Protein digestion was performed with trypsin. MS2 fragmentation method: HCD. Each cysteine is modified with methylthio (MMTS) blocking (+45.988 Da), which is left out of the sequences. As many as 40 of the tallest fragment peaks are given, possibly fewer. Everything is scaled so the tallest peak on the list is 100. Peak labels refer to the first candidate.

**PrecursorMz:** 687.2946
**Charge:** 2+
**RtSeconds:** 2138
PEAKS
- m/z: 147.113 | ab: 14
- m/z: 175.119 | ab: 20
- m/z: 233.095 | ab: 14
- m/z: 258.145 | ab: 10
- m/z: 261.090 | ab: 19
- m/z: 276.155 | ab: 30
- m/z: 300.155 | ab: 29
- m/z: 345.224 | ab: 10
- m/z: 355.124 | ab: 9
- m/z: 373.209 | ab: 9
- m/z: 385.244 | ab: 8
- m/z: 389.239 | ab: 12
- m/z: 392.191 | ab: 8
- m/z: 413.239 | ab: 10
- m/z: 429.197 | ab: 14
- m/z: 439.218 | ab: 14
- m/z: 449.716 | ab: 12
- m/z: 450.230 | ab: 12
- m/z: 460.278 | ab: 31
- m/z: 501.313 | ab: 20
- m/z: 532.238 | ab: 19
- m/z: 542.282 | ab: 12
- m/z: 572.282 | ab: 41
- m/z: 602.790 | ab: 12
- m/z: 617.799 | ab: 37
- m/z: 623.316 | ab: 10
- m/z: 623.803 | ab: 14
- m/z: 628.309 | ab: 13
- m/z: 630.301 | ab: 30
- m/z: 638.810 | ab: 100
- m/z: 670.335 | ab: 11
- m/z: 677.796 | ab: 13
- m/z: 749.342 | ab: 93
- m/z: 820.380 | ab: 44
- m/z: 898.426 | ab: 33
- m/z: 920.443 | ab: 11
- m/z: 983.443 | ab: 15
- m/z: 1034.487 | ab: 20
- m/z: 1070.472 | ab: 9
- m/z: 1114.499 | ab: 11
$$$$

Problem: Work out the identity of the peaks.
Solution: y1 175.119; y4 450.230; y7 749.342; y8 820.380; y9 983.443; y10 1070.472

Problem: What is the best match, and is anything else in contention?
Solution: ESSSYAPSN[+0.9840]STSR (probable)

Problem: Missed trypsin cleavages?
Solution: Zero.

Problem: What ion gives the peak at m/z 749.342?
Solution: That peak, m/z 749.342, is y7: the last 7 residues (PSNSTSR), charge 1+.

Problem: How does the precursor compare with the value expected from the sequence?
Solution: Using the theoretical m/z of 687.2944, one obtains an error of +0.3 ppm.

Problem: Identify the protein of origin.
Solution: Probable helicase senataxin (Setx, A2AKX3), residues 714 to 726.